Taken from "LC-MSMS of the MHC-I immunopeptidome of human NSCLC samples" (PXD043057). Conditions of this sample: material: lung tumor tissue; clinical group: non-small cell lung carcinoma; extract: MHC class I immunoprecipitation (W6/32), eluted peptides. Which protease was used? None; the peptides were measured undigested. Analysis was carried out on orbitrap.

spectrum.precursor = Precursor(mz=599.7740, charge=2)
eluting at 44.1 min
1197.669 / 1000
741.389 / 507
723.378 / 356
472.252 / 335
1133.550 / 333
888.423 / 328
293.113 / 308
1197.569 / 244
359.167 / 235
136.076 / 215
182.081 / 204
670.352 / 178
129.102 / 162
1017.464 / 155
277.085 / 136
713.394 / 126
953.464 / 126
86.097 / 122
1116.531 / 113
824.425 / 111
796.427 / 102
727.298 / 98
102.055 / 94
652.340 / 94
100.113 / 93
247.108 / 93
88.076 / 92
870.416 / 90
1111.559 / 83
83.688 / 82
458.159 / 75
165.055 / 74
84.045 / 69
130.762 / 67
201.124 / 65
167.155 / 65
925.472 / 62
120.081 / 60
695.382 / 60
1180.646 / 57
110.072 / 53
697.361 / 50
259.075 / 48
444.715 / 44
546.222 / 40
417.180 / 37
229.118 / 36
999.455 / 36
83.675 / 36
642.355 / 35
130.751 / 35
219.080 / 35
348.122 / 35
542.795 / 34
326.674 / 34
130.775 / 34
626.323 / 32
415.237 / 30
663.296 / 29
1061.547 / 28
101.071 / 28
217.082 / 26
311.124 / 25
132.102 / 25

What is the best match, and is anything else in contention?
- RSDLPTAM[Oxidation]EY [firm]

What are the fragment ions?
182.08 = y1; 311.12 = y2; 458.16 = y3; 727.30 = y6; 359.17 = b3; 472.25 = b4; 670.35 = b6; 741.39 = b7; 888.42 = b8; 444.72 = b8^2+; 1017.46 = b9; 293.11 = y2-H2O; 663.30 = y6-CH4SO; 652.34 = b6-H2O; 326.67 = b6-H2O^2+; 723.38 = b7-H2O; 824.43 = b8-CH4SO; 870.42 = b8-H2O; 953.46 = b9-CH4SO; 999.46 = b9-H2O; 642.36 = a6; 713.39 = a7; 201.12 = internal DL-CO; 219.08 = internal AM[Oxidation]; 229.12 = internal DL; 259.08 = internal M[Oxidation]E-H2O; 277.09 = internal M[Oxidation]E; 348.12 = internal AM[Oxidation]E; 417.18 = internal PTAM[Oxidation]; 546.22 = internal PTAM[Oxidation]E; 84.05 = imm. E-H2O; 86.10 = imm. L/I; 102.06 = imm. E; 136.08 = imm. Y

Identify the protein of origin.
Integrin alpha-11 (ITGA11, Q9UKX5), residues 796 to 805.

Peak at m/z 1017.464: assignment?
At m/z 1017.464: b9, corresponding to the first 9 residues (RSDLPTAME), charge 1+.